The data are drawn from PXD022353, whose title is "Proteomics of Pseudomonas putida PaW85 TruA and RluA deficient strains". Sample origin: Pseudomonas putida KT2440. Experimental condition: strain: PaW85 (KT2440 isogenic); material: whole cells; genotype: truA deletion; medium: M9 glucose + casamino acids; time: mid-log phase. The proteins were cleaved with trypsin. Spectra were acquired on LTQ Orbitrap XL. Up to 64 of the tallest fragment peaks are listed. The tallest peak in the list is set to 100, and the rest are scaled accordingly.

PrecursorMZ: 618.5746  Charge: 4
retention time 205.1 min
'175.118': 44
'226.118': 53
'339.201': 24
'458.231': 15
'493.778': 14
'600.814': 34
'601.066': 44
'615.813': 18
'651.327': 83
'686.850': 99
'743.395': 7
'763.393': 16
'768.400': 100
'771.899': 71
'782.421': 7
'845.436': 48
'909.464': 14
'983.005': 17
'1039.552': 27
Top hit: APPQLFQFGLAAEDEAREVARR
Match confidence: secure, 99%
Modifications: none
Molecular formula: C109H171N33O33
Precursor error: -1.0 ppm
Intensity explained: 100%
Cleavages seen: 13 of 21
Protein match: Lipoprotein (PP_1325, Q88N87)
Measured neutral mass: 2470.269 Da
Order taken from the database: P3-Q4, E13-D14, E15-R21
Peaks accounted for:
'175.118': 44 <y1>
'226.118': 53 <internal-PQ>
'339.201': 24 <internal-PQL>
'458.231': 15 <y12+++>
'493.778': 14 <y8++>
'600.814': 34 <y21++++>
'601.066': 44 <y21++++ isotope>
'615.813': 18 <y10++>
'651.327': 83 <y11++>
'686.850': 99 <y12++>
'743.395': 7 <y13++>
'763.393': 16 <y14-NH3++>
'768.400': 100 <y20+++>
'771.899': 71 <y14++>
'782.421': 7 <b7>
'845.436': 48 <y15++>
'909.464': 14 <y16++>
'983.005': 17 <y17++>
'1039.552': 27 <y18++>